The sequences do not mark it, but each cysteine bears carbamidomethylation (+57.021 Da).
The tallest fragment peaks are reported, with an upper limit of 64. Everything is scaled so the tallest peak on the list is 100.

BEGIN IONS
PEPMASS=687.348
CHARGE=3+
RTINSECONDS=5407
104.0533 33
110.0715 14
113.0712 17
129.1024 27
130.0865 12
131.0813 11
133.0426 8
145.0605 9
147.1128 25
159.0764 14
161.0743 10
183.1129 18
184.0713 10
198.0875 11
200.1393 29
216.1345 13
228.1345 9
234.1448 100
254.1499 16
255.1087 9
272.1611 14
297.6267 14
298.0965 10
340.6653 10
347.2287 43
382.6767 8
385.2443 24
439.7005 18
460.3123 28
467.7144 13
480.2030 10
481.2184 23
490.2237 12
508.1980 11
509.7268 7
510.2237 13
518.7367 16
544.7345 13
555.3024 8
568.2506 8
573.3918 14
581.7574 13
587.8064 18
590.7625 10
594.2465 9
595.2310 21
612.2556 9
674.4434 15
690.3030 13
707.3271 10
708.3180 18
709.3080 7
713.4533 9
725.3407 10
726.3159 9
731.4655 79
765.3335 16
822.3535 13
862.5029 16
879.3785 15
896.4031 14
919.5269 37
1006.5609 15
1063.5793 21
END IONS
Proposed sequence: QVCHSLGGGTGSGMGTLLISK
Confidence: 0.99
Chemical formula: C85H146N26O29S2
Monoisotopic mass: 2059.0190 Da
Intensity explained: 78%
Protein match: Tubulin beta-1/beta-2 chain (TUBB1, P04690)
Location: 134-154
Protein's organism: Chlamydomonas reinhardtii
Precursor neutral mass: 2059.022 Da
Peptide ends: one end was not made by the enzyme
Peak annotations:
* 147.1128 = y1 +K
* 234.1448 = y2 +S
* 347.2287 = y3 +I
* 460.3123 = y4 +L
* 573.3918 = y5 +L
* 674.4434 = y6 +T
* 731.4655 = y7 +G
* 862.5029 = y8 +M
* 919.5269 = y9 +G
* 1006.5609 = y10 +S
* 1063.5793 = y11 +G
* 228.1345 = b2 +QV
* 612.2556 = b5 +CHS
* 725.3407 = b6 +L
* 896.4031 = b9 +GGG
* 129.1024 = y1-H2O
* 130.0865 = y1-NH3
* 216.1345 = y2-H2O
* 713.4533 = y7-H2O
* 508.1980 = b4-NH3
* 594.2465 = b5-H2O
* 595.2310 = b5-NH3
* 297.6267 = b5-H2O^2+
* 707.3271 = b6-H2O
* 708.3180 = b6-NH3
* 765.3335 = b7-NH3
* 382.6767 = b7-H2O^2+
* 822.3535 = b8-NH3
* 879.3785 = b9-NH3
* 439.7005 = b9-H2O^2+
* 490.2237 = b10-H2O^2+
* 518.7367 = b11-H2O^2+
* 590.7625 = b13-H2O^2+
* 200.1393 = a2
* 131.0813 = internal GT-CO
* 145.0605 = internal GS
* 159.0764 = internal GT
* 254.1499 = internal GTL-H2O
* 272.1611 = internal GTL
* 298.0965 = internal CH
* 385.2443 = internal GTLL
* 104.0533 = imm M
* 110.0715 = imm H
* 133.0426 = imm C(cam)

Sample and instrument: The analysed material came from Chlamydomonas reinhardtii. The sample: strain: 21gr (CC-1690, mt+); genotype: wild type; material: cilia. Enzymatic digestion was performed using trypsin. Instrument: Q Exactive HF, HCD.